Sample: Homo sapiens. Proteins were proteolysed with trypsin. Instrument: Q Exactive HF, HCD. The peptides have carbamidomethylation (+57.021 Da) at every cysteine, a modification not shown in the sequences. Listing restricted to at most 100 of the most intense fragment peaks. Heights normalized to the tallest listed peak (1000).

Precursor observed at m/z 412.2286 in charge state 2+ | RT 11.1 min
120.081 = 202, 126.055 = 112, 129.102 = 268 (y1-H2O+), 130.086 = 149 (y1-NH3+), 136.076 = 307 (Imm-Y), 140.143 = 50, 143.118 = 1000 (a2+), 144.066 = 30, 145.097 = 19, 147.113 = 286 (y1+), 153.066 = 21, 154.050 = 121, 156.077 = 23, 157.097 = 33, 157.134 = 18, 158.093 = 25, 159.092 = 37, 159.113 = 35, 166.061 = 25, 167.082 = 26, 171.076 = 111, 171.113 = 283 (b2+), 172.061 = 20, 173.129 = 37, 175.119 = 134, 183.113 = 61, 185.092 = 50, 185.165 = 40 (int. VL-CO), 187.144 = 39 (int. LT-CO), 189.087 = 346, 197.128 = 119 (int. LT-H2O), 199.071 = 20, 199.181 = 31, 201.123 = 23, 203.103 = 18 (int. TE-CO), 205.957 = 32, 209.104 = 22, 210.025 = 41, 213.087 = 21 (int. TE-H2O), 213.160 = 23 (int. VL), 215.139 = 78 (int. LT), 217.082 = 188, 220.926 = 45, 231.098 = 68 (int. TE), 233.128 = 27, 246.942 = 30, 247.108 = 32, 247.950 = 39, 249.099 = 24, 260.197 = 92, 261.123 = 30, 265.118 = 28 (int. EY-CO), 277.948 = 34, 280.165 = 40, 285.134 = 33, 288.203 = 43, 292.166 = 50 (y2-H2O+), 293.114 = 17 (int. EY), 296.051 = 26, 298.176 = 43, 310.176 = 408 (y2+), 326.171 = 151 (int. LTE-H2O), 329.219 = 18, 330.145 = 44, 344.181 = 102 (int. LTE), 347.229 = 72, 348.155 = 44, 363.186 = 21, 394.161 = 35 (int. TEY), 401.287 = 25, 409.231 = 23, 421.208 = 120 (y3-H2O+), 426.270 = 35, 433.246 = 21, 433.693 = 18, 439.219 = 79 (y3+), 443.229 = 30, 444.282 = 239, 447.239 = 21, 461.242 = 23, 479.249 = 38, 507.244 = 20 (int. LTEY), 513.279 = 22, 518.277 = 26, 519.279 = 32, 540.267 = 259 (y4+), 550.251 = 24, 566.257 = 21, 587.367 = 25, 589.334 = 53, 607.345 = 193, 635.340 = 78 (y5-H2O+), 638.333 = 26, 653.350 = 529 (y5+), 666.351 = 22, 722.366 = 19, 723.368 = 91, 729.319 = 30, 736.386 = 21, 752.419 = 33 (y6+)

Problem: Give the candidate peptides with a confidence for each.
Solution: AVLTEYK (90%)

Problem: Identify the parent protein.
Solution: Proline and serine-rich protein 1 (PROSER1, Q86XN7), residues 16 to 22.